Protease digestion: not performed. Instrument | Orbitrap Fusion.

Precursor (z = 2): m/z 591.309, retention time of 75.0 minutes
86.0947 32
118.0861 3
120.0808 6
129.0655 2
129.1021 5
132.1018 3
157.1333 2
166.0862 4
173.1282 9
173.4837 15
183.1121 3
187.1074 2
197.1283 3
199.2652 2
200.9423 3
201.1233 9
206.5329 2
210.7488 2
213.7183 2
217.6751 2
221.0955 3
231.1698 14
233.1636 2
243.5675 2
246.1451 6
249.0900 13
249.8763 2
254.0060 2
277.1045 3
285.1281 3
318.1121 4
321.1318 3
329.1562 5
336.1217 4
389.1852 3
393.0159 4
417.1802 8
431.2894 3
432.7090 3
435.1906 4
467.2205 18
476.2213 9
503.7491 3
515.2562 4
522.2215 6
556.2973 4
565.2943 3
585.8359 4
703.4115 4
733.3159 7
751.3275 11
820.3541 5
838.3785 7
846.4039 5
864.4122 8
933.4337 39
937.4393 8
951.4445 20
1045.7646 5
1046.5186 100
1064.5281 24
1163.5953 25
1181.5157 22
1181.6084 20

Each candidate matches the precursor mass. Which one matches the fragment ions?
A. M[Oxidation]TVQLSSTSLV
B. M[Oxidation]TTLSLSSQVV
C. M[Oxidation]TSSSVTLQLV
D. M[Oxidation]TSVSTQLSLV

D, peptide M[Oxidation]TSVSTQLSLV. Matched b and y ions stand at 7 for A, 3 for B, 6 for C and 11 for D.

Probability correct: 0.99
Ion assignments: [(1046.52, "b10-H2O"), (933.43, "b9-H2O"), (86.09, "immonium L/I"), (1064.53, "b10"), (951.44, "b9"), (1181.61, "prec"), (231.17, "y2"), (249.09, "b2"), (751.33, "b7"), (201.12, "internal LS"), (173.13, "internal LS-CO"), (864.41, "b8"), (417.18, "b4-H2O"), (733.32, "b7-H2O"), (522.22, "b5"), (846.40, "b8-H2O"), (435.19, "b4"), (336.12, "b3"), (318.11, "b3-H2O"), (183.11, "internal LS-H2O"), (431.29, "y4"), (118.09, "y1"), (221.10, "a2"), (187.11, "internal SV")]